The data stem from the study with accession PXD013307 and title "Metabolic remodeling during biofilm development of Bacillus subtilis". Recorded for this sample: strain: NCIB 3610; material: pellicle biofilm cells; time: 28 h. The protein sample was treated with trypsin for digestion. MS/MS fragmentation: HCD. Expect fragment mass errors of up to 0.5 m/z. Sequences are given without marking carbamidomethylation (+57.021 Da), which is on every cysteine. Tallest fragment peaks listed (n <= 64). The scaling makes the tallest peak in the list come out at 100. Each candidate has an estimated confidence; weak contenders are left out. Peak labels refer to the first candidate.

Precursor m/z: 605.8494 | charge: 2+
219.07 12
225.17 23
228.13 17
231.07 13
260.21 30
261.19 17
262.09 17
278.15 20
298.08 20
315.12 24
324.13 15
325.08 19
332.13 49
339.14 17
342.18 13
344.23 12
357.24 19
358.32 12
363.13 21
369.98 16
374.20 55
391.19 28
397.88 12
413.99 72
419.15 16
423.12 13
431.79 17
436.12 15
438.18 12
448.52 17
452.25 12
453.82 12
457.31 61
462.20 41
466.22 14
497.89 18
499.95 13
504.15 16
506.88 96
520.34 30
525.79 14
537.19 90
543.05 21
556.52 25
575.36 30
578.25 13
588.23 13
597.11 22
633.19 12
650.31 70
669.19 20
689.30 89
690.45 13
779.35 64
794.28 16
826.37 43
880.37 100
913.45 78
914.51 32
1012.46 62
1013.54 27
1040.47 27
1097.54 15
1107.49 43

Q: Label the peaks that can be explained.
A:
262.09 y2
298.08 b3
357.24 a4
363.13 y3
413.99 y7^2+
457.31 y8^2+
462.20 y4
504.15 b5-H2O
506.88 y9^2+
556.52 y10^2+
575.36 y5
689.30 y6
690.45 y6 isotope
826.37 y7
913.45 y8
914.51 y8 isotope
1012.46 y9
1013.54 y9 isotope

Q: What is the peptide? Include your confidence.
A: VVVSHNIVTSR
Certainty: 99%

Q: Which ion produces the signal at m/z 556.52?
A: Identity of m/z 556.52: y10^2+ - the last 10 residues (VVSHNIVTSR), charge 2+.